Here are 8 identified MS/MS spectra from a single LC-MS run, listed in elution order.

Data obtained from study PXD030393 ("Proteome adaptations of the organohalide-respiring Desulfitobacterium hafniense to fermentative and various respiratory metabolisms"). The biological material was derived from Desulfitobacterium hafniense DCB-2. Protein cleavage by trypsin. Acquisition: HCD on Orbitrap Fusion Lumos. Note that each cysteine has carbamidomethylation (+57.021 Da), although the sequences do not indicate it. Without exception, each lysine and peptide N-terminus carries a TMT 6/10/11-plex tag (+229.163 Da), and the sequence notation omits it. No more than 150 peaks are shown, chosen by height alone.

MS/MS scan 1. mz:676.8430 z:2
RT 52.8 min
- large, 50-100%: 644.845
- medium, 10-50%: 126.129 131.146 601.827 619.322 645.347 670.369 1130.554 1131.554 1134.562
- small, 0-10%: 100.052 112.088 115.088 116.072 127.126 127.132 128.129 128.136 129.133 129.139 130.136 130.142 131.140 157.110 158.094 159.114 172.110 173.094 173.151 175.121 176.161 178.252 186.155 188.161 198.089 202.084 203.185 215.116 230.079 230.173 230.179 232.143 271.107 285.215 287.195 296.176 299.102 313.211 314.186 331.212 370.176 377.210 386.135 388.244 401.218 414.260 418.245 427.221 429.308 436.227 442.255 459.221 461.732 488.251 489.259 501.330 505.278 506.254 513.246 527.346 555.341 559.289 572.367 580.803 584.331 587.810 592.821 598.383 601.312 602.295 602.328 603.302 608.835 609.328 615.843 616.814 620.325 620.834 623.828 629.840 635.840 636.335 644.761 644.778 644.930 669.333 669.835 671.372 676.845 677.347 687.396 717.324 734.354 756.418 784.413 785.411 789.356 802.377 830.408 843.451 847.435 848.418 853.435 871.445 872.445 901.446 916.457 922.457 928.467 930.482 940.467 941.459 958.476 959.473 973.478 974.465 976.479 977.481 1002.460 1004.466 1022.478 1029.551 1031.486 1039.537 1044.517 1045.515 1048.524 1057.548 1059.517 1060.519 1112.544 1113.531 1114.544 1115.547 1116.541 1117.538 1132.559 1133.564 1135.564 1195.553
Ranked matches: {"M[Oxidation]EIDNSSVGR": "99%"}
PTMs: oxidation on M1
Monoisotopic mass: 1351.6605 Da
Intensity explained: 63%
Protein match: Succinate--CoA ligase (ADP-forming) (Dhaf_3089, B8G051)
Fragment ions:
y1 175.121
y2 232.143
y3 331.212
y4 418.245
y5 505.278
y6 619.322
y8 847.435
y9 976.479
b1 377.210
b2 506.254
b5 848.418
b7 1022.478
y1-18 157.110
y1-17 158.094
y2-17 215.116
y3-17 314.186
y4-17 401.218
y6-18 601.312
y6-17 602.295
y7-17 717.324
y9-18 958.476
b2-64 442.255
b3-64 555.341
b4-64 670.369
b5-64 784.413
b6-64 871.445
b7-18 1004.466
b8-64 1057.548
prec-64^2 644.845
prec^2 676.845
immonium R-17 112.088
whole tag 230.173
reporter 126.129
reporter 127.126
reporter 127.132
reporter 128.129
reporter 128.136
reporter 129.133
reporter 129.139
reporter 130.136
reporter 130.142
reporter 131.140
reporter 131.146
y6-17 M+1 603.302
y6 M+1 620.325
prec-64^2 M+1 645.347
b4-64 M+1 671.372
prec^2 M+1 677.347
b5-64 M+1 785.411
b6-64 M+1 872.445
y9-18 M+1 959.473
y9 M+1 977.481

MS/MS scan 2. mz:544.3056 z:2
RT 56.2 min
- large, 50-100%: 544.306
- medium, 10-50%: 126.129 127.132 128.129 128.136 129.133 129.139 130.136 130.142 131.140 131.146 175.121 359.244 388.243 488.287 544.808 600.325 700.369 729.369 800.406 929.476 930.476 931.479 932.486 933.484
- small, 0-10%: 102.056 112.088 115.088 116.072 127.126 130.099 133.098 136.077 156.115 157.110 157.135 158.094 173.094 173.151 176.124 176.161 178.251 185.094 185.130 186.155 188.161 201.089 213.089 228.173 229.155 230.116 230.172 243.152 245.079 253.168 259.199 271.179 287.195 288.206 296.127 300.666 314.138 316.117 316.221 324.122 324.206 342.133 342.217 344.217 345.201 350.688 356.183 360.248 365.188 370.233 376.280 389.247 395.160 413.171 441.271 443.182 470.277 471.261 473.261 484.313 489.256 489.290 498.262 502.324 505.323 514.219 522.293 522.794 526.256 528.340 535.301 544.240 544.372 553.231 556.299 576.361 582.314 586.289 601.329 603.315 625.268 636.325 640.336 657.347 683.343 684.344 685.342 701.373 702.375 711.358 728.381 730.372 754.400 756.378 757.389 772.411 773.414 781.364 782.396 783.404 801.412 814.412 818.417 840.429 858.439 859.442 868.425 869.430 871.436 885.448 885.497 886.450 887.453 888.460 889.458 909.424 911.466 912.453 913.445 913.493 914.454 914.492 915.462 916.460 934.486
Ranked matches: {"GTPDEALR": "99%"}
PTMs: only the fixed ones
Monoisotopic mass: 1086.5872 Da
Intensity explained: 74%
Protein match: S-adenosyl-L-methionine-dependent methyltransferase (Dhaf_1131, B8FZW7)
Fragment ions:
y1 175.121
y2 288.206
y3 359.244
y4 488.287
y5 603.315
y6 700.369
y6^2 350.688
b1 287.195
b2 388.243
b4 600.325
b5 729.369
b6 800.406
b7 913.493
y1-18 157.110
y1-17 158.094
y2-17 271.179
y3-17 342.217
y4-18 470.277
y4-17 471.261
y5-17 586.289
y6-17 683.343
b2-18 370.233
b4-18 582.314
b5-18 711.358
b6-18 782.396
a1 259.199
a5 701.373
a6 772.411
a7 885.497
prec-18^2 535.301
prec^2 544.306
internal AL-28 157.135
internal EA-28 173.094
internal PD-28 185.094
internal AL 185.130
internal EA 201.089
internal PD 213.089
internal DE 245.079
internal TPD-18 296.127
internal TPD 314.138
internal DEA 316.117
internal PDE-18 324.122
internal PDE 342.133
internal PDEA 413.171
internal TPDE 443.182
internal PDEAL 526.256
immonium E 102.056
immonium R-17 112.088
whole tag 230.172
reporter 126.129
reporter 127.126
reporter 127.132
reporter 128.129
reporter 128.136
reporter 129.133
reporter 129.139
reporter 130.136
reporter 130.142
reporter 131.140
reporter 131.146
y1 M+1 176.124
b2 M+1 389.247
y4 M+1 489.290
prec^2 M+1 544.808
b4 M+1 601.329
y6-17 M+1 684.344
a5 M+1 702.375
b5 M+1 730.372
a6 M+1 773.414
b6-18 M+1 783.404
b6 M+1 801.412
b7 M+1 914.492

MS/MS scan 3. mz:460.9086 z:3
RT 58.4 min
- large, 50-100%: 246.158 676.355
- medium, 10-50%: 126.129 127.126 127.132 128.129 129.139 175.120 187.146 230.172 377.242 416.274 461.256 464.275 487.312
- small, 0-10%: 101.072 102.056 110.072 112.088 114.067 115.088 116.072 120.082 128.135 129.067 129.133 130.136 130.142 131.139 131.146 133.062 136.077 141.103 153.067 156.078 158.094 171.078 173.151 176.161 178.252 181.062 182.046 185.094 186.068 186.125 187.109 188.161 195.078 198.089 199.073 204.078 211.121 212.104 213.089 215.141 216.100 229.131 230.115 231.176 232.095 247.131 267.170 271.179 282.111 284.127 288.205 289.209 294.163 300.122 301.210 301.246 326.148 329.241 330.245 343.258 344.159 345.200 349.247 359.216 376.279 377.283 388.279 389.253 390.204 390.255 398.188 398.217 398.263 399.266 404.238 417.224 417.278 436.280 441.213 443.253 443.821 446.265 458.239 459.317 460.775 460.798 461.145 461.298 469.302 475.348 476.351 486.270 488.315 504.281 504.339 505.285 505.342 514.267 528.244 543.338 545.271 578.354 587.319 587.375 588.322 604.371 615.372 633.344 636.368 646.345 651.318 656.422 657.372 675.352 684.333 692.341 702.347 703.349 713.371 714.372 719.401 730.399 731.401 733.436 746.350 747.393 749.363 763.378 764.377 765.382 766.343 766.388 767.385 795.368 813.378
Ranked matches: {"VSAQDM[Oxidation]DTLR": "99%"}
PTMs: oxidation on M6
Monoisotopic mass: 1379.6918 Da
Intensity explained: 38%
Protein match: Alanine--tRNA ligase (alaS, Q24UT2)
Fragment ions:
y1 175.120
y2 288.205
y3 389.253
y4 504.281
y5 651.318
y6 766.343
b1 329.241
b2 416.274
b3 487.312
b4 615.372
b5 730.399
y1-17 158.094
y2-17 271.179
y3-18^2 186.125
y4-18 486.270
y5-64 587.319
y6-64 702.347
b2-18 398.263
b3-18 469.302
b5-17 713.371
a1 301.246
a2 388.279
a4 587.375
immonium Q 101.072
immonium R-17 112.088
whole tag 230.172
reporter 126.129
reporter 127.126
reporter 127.132
reporter 128.129
reporter 128.135
reporter 129.133
reporter 129.139
reporter 130.136
reporter 130.142
reporter 131.139
reporter 131.146
whole tag M+1 231.176
y2 M+1 289.209
b1 M+1 330.245
y3 M+1 390.255
b2-18 M+1 399.266
b2 M+1 417.278
b3 M+1 488.315
y4 M+1 505.285
y5-64 M+1 588.322
y6-64 M+1 703.349
b5-17 M+1 714.372
b5 M+1 731.401

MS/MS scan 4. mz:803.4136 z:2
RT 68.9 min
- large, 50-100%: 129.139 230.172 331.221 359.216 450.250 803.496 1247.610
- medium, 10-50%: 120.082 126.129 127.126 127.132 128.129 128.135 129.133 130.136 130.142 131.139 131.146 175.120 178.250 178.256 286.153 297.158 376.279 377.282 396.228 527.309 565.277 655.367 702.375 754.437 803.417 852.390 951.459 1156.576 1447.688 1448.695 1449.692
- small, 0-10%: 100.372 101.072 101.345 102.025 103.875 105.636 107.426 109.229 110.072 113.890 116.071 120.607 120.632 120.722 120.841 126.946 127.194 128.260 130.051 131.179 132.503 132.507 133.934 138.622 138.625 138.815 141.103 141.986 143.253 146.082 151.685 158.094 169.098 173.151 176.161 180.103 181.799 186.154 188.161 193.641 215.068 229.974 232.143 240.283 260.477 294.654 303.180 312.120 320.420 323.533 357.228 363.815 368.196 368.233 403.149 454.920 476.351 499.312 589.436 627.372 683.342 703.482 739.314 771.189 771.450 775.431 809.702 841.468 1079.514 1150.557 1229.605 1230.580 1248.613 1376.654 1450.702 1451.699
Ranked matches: {"EPAQVSAEDFQR": "99%"}
PTMs: only the fixed ones
Monoisotopic mass: 1604.7997 Da
Intensity explained: 70%
Protein match: tRNA pseudouridine synthase B (truB, B8FR03)
Fragment ions:
y1 175.120
y2 303.180
y3 450.250
y4 565.277
y7 852.390
y8 951.459
y9 1079.514
y10 1150.557
y11 1247.610
b1 359.216
b3 527.309
b4 655.367
b5 754.437
b6 841.468
b9 1156.576
y1-17 158.094
y2-17 286.153
y11-18 1229.605
y11-17 1230.580
a1 331.221
a3 499.312
a4 627.372
prec^2 803.417
internal PA-28 141.103
internal PA 169.098
internal PAQ 297.158
internal PAQV 396.228
internal SAED 403.149
immonium Q 101.072
immonium F 120.082
whole tag 230.172
reporter 126.129
reporter 127.126
reporter 127.132
reporter 128.129
reporter 128.135
reporter 129.133
reporter 129.139
reporter 130.136
reporter 130.142
reporter 131.139
reporter 131.146
y11 M+1 1248.613

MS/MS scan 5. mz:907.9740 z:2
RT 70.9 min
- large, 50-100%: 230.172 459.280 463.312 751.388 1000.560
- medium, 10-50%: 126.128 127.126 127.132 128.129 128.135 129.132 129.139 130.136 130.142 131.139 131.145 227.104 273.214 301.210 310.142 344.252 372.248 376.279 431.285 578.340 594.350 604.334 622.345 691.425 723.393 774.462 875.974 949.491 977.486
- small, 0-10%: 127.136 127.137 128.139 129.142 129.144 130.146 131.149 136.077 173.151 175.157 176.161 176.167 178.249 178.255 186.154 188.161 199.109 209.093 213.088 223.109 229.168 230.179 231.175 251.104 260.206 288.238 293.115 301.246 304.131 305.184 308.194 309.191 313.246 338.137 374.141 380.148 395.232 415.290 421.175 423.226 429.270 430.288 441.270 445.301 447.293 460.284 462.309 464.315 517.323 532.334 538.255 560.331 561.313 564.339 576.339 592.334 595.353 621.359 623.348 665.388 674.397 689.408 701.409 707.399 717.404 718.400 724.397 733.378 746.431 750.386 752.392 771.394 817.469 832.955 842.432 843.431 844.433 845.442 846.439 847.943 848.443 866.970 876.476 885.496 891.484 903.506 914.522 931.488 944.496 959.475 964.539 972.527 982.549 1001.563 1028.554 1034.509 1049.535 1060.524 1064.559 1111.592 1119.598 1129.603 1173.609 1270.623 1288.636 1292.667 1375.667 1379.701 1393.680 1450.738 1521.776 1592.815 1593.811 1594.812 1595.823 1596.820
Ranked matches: {"AASYEPEM[Oxidation]IDSK": "99%"}
PTMs: oxidation on M8
Monoisotopic mass: 1813.9174 Da
Intensity explained: 86%
Protein match: Electron transfer flavoprotein small subunit (Dhaf_2776, B8FX81)
Fragment ions:
y1 376.279
y2 463.312
y3 578.340
y4 691.425
y7 1064.559
b1 301.210
b2 372.248
b3 459.280
b4 622.345
b5 751.388
b6 848.443
b7 977.486
y2-18 445.301
y3-18 560.331
y3-17 561.313
y4-17 674.397
y5-64 774.462
y6-64 903.506
y6-18 949.491
y7-64 1000.560
y8-64 1129.603
y9-64 1292.667
y10-64 1379.701
y11-64 1450.738
b3-18 441.270
b4-18 604.334
b5-18 733.378
b7-18 959.475
b8-64 1060.524
b9-64 1173.609
b10-64 1288.636
b11-64 1375.667
a1 273.214
a2 344.252
a3 431.285
a4 594.350
a5 723.393
prec-64^2 875.974
internal EP-28 199.109
internal EP-18 209.093
internal SY-28 223.109
internal EP 227.104
internal SY 251.104
internal YE 293.115
internal PEM[Oxidation] 374.141
internal SYE 380.148
immonium Y 136.077
whole tag 230.172
reporter 126.128
reporter 127.126
reporter 127.132
reporter 127.136
reporter 127.137
reporter 128.129
reporter 128.135
reporter 128.139
reporter 129.132
reporter 129.139
reporter 129.142
reporter 129.144
reporter 130.136
reporter 130.142
reporter 130.146
reporter 131.139
reporter 131.145
reporter 131.149
whole tag M+1 231.175
b3 M+1 460.284
y2 M+1 464.315
a4 M+1 595.353
b4 M+1 623.348
a5 M+1 724.397
b5 M+1 752.392
prec-64^2 M+1 876.476
y7-64 M+1 1001.563

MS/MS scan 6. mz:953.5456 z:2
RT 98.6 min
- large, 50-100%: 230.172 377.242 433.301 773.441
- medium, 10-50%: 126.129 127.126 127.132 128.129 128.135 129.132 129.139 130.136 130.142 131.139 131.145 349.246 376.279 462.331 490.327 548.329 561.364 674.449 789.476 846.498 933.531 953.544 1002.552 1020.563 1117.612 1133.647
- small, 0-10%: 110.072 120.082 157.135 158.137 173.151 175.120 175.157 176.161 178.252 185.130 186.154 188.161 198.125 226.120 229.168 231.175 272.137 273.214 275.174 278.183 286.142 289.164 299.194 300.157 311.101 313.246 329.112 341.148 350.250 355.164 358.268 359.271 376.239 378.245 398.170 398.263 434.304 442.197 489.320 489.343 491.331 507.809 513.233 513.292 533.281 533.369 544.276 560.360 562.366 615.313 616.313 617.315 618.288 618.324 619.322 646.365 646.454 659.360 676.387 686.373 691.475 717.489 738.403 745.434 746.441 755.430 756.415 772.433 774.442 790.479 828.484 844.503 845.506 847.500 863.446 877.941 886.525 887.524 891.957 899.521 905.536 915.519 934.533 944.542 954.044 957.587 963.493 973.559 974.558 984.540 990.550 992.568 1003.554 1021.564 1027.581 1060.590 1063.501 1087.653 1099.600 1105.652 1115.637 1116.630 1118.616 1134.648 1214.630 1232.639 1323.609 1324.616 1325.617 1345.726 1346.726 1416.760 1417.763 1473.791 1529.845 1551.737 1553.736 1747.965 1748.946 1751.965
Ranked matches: {"FIALDGSSLPQDGK": "99%"}
PTMs: only the fixed ones
Monoisotopic mass: 1905.0613 Da
Intensity explained: 89%
Protein match: D-alanine--D-alanine ligase (ddl, B8FWD5)
Fragment ions:
y1 376.279
y2 433.301
y3 548.329
y4 676.387
y5 773.441
y6 886.525
y7 973.559
y8 1060.590
y9 1117.612
y10 1232.639
y11 1345.726
y12 1416.760
y13 1529.845
b1 377.242
b2 490.327
b3 561.364
b4 674.449
b5 789.476
b6 846.498
b7 933.531
b8 1020.563
b9 1133.647
b12 1473.791
y1-18 358.268
y4-17 659.360
y5-18 755.430
y5-17 756.415
y9-18 1099.600
y10-18 1214.630
b6-18 828.484
b7-18 915.519
b8-18 1002.552
b9-18 1115.637
a1 349.246
a2 462.331
a3 533.369
a4 646.454
a7 905.536
a8 992.568
a9 1105.652
prec-18^2 944.542
prec^2 953.544
internal IA-28 157.135
internal IA 185.130
internal PQ-28 198.125
internal PQ 226.120
internal LDG 286.142
internal ALD 300.157
internal PQD 341.148
internal PQDG 398.170
immonium F 120.082
whole tag 230.172
reporter 126.129
reporter 127.126
reporter 127.132
reporter 128.129
reporter 128.135
reporter 129.132
reporter 129.139
reporter 130.136
reporter 130.142
reporter 131.139
reporter 131.145
whole tag M+1 231.175
a1 M+1 350.250
y1-18 M+1 359.271
b1 M+1 378.245
y2 M+1 434.304
b2 M+1 491.331
b3 M+1 562.366
y5 M+1 774.442
b5 M+1 790.479
b6 M+1 847.500
y6 M+1 887.524
b7 M+1 934.533
prec^2 M+1 954.044
y7 M+1 974.558
b8-18 M+1 1003.554
b8 M+1 1021.564
b9-18 M+1 1116.630
y9 M+1 1118.616
b9 M+1 1134.648
y11 M+1 1346.726
y12 M+1 1417.763

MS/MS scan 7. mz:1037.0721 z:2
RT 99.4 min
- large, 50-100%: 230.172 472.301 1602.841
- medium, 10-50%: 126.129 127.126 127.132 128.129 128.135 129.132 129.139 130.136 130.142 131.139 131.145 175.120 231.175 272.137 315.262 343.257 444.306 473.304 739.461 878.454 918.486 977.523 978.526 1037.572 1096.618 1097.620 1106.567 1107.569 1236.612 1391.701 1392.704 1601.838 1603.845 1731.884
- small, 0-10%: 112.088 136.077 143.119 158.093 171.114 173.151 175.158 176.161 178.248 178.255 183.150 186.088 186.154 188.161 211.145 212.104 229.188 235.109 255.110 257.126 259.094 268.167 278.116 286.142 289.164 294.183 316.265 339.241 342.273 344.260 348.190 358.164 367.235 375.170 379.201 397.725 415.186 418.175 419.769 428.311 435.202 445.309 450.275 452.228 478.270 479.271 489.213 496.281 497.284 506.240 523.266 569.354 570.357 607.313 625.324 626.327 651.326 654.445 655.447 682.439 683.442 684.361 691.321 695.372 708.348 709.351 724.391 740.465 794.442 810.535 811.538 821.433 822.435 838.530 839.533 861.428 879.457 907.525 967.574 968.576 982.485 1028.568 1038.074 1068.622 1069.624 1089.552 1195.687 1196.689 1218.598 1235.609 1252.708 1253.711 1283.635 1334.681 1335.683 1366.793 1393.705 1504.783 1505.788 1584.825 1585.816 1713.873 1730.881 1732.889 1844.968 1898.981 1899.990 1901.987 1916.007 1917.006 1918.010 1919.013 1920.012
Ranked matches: {"IEPLGVEEVGLGQAYNR": "99%"}
PTMs: only the fixed ones
Monoisotopic mass: 2072.1105 Da
Intensity explained: 74%
Protein match: Molybdopterin molybdenumtransferase (Dhaf_4098, B8FTL5)
Fragment ions:
y1 175.120
y2 289.164
y3 452.228
y4 523.266
y5 651.326
y6 708.348
y7 821.433
y8 878.454
y9 977.523
y10 1106.567
y11 1235.609
y12 1334.681
y13 1391.701
y14 1504.783
y15 1601.838
y16 1730.881
b1 343.257
b2 472.301
b3 569.354
b4 682.439
b5 739.461
b6 838.530
b7 967.574
b8 1096.618
b9 1195.687
b10 1252.708
y1-17 158.093
y2-17 272.137
y3-17 435.202
y4-17 506.240
y6-17 691.321
y8-17 861.428
y15-17 1584.825
a1 315.262
a2 444.306
a4 654.445
a6 810.535
a8 1068.622
internal LG-28 143.119
internal LG 171.114
internal PL-28 183.150
internal GQ 186.088
internal PL 211.145
internal AY 235.109
internal GQA 257.126
internal EE 259.094
internal PLG 268.167
internal YN 278.116
internal GVE 286.142
internal VEE 358.164
internal PLGV 367.235
internal GVEE 415.186
internal PLGVE 496.281
internal PLGVEE 625.324
immonium R-17 112.088
immonium Y 136.077
whole tag 230.172
reporter 126.129
reporter 127.126
reporter 127.132
reporter 128.129
reporter 128.135
reporter 129.132
reporter 129.139
reporter 130.136
reporter 130.142
reporter 131.139
reporter 131.145
whole tag M+1 231.175
a1 M+1 316.265
b1 M+1 344.260
a2 M+1 445.309
b2 M+1 473.304
internal PLGVE M+1 497.284
b3 M+1 570.357
internal PLGVEE M+1 626.327
a4 M+1 655.447
b4 M+1 683.442
y6 M+1 709.351
b5 M+1 740.465
a6 M+1 811.538
y7 M+1 822.435
b6 M+1 839.533
y8 M+1 879.457
b7 M+1 968.576
y9 M+1 978.526
a8 M+1 1069.624
b8 M+1 1097.620
y10 M+1 1107.569
b9 M+1 1196.689
y11 M+1 1236.612
b10 M+1 1253.711
y15-17 M+1 1585.816

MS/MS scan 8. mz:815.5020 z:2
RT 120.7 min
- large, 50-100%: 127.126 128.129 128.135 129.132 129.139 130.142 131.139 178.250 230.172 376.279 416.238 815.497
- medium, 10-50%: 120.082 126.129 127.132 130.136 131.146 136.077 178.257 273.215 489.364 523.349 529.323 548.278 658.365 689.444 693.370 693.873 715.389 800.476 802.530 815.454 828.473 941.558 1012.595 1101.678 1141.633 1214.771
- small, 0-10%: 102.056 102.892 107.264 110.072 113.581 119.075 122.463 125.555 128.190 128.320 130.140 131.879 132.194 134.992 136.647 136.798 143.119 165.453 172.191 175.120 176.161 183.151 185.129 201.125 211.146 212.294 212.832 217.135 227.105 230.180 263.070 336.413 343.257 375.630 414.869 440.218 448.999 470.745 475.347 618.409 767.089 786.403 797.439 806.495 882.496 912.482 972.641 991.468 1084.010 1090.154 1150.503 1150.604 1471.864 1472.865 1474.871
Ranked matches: {"ADIEGLIAELK": "99%"}
PTMs: only the fixed ones
Monoisotopic mass: 1628.9755 Da
Intensity explained: 71%
Protein match: 3'-phosphate/5'-hydroxy nucleic acid ligase (Dhaf_2546, B8FV64)
Fragment ions:
y1 376.279
y2 489.364
y3 618.409
y4 689.444
y5 802.530
y7 972.641
y8 1101.678
y9 1214.771
b2 416.238
b3 529.323
b4 658.365
b5 715.389
b6 828.473
b7 941.558
b8 1012.595
b9 1141.633
a1 273.215
a6 800.476
prec-18^2 806.495
prec^2 815.497
internal IA 185.129
immonium E 102.056
whole tag 230.172
reporter 126.129
reporter 127.126
reporter 127.132
reporter 128.129
reporter 128.135
reporter 129.132
reporter 129.139
reporter 130.136
reporter 130.140
reporter 130.142
reporter 131.139
reporter 131.146